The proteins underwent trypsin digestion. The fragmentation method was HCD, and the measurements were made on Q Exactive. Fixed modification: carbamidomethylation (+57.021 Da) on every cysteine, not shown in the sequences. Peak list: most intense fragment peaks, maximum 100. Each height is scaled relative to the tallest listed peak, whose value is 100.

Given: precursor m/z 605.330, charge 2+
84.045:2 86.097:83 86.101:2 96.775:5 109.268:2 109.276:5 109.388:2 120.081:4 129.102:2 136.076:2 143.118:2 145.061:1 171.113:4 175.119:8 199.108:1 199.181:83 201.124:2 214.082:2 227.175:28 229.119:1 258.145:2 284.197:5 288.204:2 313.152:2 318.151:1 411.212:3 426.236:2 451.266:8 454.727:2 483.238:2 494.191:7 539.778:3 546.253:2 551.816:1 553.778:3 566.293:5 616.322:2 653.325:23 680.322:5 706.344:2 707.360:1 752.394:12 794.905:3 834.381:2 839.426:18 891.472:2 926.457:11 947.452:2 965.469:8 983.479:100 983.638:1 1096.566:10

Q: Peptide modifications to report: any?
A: None to report.

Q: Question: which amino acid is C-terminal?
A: Arginine, symbol R.

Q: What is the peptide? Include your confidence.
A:
#1 LLGSSVSDYIR	0.99

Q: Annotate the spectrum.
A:
mz,ion
86.10,imm. L/I
136.08,imm. Y
143.12,internal-LG-CO
145.06,internal-GS
171.11,internal-LG
175.12,y_1
199.18,a_2
227.18,b_2
258.15,internal-LGS
284.20,b_3
288.20,y_2
411.21,y_7-H2O 2+
451.27,y_3
454.73,y_8-H2O 2+
483.24,y_9-H2O 2+
539.78,y_10-H2O 2+
566.29,y_4
653.33,y_5
752.39,y_6
839.43,y_7
926.46,y_8
965.47,y_9-H2O
983.48,y_9
1096.57,y_10